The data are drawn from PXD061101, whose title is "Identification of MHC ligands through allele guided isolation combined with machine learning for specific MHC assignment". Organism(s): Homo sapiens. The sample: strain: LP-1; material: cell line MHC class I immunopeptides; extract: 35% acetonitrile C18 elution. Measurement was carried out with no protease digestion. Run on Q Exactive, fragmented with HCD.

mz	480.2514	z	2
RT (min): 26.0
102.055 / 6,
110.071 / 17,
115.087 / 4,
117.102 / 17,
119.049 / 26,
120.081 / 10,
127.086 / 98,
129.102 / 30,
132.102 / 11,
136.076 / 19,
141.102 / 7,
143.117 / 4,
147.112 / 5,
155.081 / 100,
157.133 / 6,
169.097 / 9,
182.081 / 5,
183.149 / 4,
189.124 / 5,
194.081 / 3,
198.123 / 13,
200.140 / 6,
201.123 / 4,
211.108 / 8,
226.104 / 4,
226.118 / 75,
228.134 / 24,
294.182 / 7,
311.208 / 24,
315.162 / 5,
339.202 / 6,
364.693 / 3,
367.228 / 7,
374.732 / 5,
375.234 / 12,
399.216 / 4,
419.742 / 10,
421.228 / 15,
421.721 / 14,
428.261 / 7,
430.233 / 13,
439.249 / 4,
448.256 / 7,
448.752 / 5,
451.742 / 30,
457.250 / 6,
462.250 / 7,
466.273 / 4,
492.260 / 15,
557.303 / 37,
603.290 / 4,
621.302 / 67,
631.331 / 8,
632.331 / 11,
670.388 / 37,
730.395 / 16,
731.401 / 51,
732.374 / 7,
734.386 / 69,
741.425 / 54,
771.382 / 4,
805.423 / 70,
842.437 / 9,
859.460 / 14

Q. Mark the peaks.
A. 155.081: b2; 127.086: a2; 226.118: b3; 805.423: y7; 734.386: y6; 621.302: y5; 741.425: y7-CH4SO; 670.388: y6-CH4SO; 557.303: y5-CH4SO; 451.742: y8²⁺; 311.208: a4; 492.260: y4; 198.123: a3; 132.102: y1; 419.742: y8-CH4SO²⁺; 169.097: internal-PA; 141.102: internal-PA-CO; 448.256: p-CH4SO²⁺; 428.261: y4-CH4SO; 102.055: E immonium; 339.202: b4; 189.124: y2; 771.382: b7; 603.290: y5-H2O

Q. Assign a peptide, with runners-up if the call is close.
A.
#1 GPAIERM[+15.9949]GL	99%